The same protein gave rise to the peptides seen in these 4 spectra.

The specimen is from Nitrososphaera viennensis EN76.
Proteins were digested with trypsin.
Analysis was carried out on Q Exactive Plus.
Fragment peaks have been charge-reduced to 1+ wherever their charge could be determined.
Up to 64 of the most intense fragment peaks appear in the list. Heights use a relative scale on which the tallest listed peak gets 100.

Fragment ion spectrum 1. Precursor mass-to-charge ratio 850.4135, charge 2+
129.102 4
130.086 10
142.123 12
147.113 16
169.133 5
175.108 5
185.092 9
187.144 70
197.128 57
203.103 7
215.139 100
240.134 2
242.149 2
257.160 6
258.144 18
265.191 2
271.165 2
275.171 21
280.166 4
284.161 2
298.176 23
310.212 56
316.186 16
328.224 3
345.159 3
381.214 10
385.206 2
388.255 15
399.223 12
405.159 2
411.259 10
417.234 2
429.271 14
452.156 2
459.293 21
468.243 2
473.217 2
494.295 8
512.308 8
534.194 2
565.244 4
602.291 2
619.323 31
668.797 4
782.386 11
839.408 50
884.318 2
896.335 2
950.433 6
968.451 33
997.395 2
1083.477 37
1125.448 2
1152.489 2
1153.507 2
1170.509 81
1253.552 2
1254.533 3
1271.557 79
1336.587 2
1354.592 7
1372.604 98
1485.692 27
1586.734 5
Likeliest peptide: ITITTSDEGYC(cam)ALQK, very high
Peaks accounted for: y1-18 129.102, y1-17 130.086, y1 147.113, int. TT-28 175.108, int. TT-18 185.092, a2 187.144, b2-18 197.128, int. TT 203.103, b2 215.139, int. LQ 242.149, y2-18 257.160, y2-17 258.144, y2 275.171, int. TIT-18 298.176, b3-18 310.212, int. TIT 316.186, b3 328.224, int. C(cam)AL 345.159, y3 388.255, int. TTSD 405.159, b4-18 411.259, int. TITT 417.234, b4 429.271, y4 459.293, int. C(cam)ALQ 473.217, b5-18 512.308, y5-17 602.291, y5 619.323, y6 782.386, y7 839.408, y8-18 950.433, y8 968.451, y9 1083.477, y10-18 1152.489, y10 1170.509, y11-18 1253.552, y11-17 1254.533, y11 1271.557, y12-18 1354.592, y12 1372.604, y13 1485.692, y14 1586.734

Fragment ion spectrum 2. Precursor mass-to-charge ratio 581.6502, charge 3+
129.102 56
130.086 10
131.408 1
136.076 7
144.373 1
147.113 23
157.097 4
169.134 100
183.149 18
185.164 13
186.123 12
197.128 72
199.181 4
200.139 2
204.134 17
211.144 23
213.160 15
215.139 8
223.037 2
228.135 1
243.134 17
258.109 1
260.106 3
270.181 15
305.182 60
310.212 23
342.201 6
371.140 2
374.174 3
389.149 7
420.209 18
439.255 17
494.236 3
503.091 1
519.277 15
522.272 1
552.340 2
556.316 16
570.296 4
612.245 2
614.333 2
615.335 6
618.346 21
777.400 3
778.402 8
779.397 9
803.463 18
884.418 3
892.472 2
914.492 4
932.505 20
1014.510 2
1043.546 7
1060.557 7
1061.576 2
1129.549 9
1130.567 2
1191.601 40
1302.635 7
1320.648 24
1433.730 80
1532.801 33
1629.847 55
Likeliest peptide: IPVLEMQEGKVVDTGK, very high
Peaks accounted for: y1-18 129.102, y1-17 130.086, y1 147.113, int. PV-28 169.134, a2 183.149, int. VL-28 185.164, y2-18 186.123, int. PV 197.128, y2 204.134, b2 211.144, int. VL 213.160, int. LE-28 215.139, int. LE 243.134, int. QE 258.109, int. MQ 260.106, y3 305.182, b3 310.212, int. VLE 342.201, int. EMQ-18 371.140, int. LEM 374.174, int. EMQ 389.149, y4 420.209, int. PVLE 439.255, y5 519.277, y10-17^2 522.272, b5 552.340, int. PVLEM 570.296, y6 618.346, y8 803.463, y9-18 914.492, y9 932.505, y10-17 1043.546, y10 1060.557, y11 1191.601, y12-18 1302.635, y12 1320.648, y13 1433.730, y14 1532.801, y15 1629.847

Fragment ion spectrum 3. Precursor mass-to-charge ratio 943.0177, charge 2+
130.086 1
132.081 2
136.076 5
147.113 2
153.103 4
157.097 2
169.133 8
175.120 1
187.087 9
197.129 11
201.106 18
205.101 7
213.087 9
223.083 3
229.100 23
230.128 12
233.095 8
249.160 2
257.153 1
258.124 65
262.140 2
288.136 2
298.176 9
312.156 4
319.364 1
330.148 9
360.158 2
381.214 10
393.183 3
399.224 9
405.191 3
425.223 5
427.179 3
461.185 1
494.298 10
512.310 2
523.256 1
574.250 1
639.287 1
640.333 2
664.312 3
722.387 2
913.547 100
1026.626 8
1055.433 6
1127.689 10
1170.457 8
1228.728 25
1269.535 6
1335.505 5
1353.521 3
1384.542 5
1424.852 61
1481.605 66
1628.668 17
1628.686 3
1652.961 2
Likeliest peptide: TMPMPVTTIPISITQVR, very high
Peaks accounted for: y1 175.120, a2 205.101, b2 233.095, int. PVT 298.176, b3 330.148, int. PVTT 399.224, int. PMPV 425.223, b4 461.185, int. PVTTI 512.310, y8 913.547, y9 1026.626, y10 1127.689, y11 1228.728, y13 1424.852, y15 1652.961

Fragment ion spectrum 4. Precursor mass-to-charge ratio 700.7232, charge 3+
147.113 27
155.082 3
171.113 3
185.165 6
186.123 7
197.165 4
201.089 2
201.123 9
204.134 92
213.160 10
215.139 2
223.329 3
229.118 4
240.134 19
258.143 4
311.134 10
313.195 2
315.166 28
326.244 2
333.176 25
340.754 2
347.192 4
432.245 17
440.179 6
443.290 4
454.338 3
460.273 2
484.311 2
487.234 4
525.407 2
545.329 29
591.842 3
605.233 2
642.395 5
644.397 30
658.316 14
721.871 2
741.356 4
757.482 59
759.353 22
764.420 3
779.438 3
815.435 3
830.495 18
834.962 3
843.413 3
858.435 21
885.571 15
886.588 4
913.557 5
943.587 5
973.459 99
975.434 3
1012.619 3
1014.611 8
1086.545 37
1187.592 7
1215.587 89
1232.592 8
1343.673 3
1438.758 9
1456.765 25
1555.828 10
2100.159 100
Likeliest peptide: GVRESETVDLEKLVLVEGK, very high
Peaks accounted for: y1 147.113, int. LV-28 185.165, y2-18 186.123, int. TV 201.123, y2 204.134, int. LV 213.160, int. DL 229.118, int. EK-18 240.134, int. EK 258.143, b3 313.195, y3-18 315.166, int. LVL 326.244, y3 333.176, y4 432.245, y8^2 443.290, int. KLVL 454.338, int. LEKL 484.311, b9^2 487.234, y5 545.329, y6 644.397, b6 658.316, b7-18 741.356, y7 757.482, b7 759.353, b15^2 834.962, b8 858.435, y8 885.571, b9 973.459, y9 1014.611, b10 1086.545, a11 1187.592, b11 1215.587, b12 1343.673, b13-18 1438.758, b13 1456.765, b14 1555.828, precursor 2100.159

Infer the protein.
Exosome complex component Rrp42 (ecx2, A0A060HBQ2).

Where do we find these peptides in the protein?
GVRESETVDLEKLVLVEGK (117-135), IPVLEMQEGKVVDTGK (170-185), TMPMPVTTIPISITQVR (186-202), ITITTSDEGYCALQK (223-237).

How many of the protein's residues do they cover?
24% coverage, from 67 of 274 residues.